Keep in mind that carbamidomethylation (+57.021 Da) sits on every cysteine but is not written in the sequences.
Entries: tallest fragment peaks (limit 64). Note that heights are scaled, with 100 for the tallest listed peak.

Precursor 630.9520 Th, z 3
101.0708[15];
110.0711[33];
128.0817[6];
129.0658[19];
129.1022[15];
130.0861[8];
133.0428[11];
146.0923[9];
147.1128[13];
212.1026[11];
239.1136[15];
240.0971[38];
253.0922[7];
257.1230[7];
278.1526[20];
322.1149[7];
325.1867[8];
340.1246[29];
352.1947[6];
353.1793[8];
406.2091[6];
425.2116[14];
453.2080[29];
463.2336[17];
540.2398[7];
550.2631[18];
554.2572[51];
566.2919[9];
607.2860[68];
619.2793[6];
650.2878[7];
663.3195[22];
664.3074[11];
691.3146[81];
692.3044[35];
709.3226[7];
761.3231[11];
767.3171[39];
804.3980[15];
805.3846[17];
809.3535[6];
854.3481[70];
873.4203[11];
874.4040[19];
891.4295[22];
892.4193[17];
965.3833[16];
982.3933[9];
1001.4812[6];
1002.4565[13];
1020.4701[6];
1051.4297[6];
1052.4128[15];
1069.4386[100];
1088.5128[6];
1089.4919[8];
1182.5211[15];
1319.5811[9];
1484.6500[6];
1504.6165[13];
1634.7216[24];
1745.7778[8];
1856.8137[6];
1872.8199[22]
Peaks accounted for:
a1: 101.0708
immonium H: 110.0711
y1-H2O: 129.1022
y1-NH3: 130.0861
immonium C(cam): 133.0428
y1: 147.1128
b2-H2O: 239.1136
b2-NH3: 240.0971
internal DH: 253.0922
b2: 257.1230
y2: 278.1526
internal SDH-H2O: 322.1149
internal SDH: 340.1246
b3-H2O: 352.1947
b3-NH3: 353.1793
y3: 406.2091
internal ISDH: 453.2080
y4: 463.2336
y5: 550.2631
b5-H2O: 554.2572
y6: 607.2860
b6-H2O: 691.3146
b6-NH3: 692.3044
b6: 709.3226
y14^2+: 761.3231
y7: 767.3171
b7-H2O: 804.3980
b7-NH3: 805.3846
y15-NH3^2+: 809.3535
y8: 854.3481
b8-H2O: 891.4295
b8-NH3: 892.4193
y9-NH3: 965.3833
b9-NH3: 1020.4701
y10-H2O: 1051.4297
y10-NH3: 1052.4128
y10: 1069.4386
y11: 1182.5211
y12: 1319.5811
y14-NH3: 1504.6165
y15: 1634.7216
Candidate peptides:
  QQISDHISQSCGSGQMK | 0.99
Modified residues: only the fixed ones | Molecular formula: C74H123N25O29S2 | Calculated mass: 1889.8360 Da | Precursor mass error: -1.0 ppm | Share of listed intensity explained: 79% | Bonds covered: 13 of 16 | Precursor neutral mass: 1889.834 Da

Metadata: The peptides come from proteins digested with trypsin. MS instrument: Orbitrap Fusion Lumos.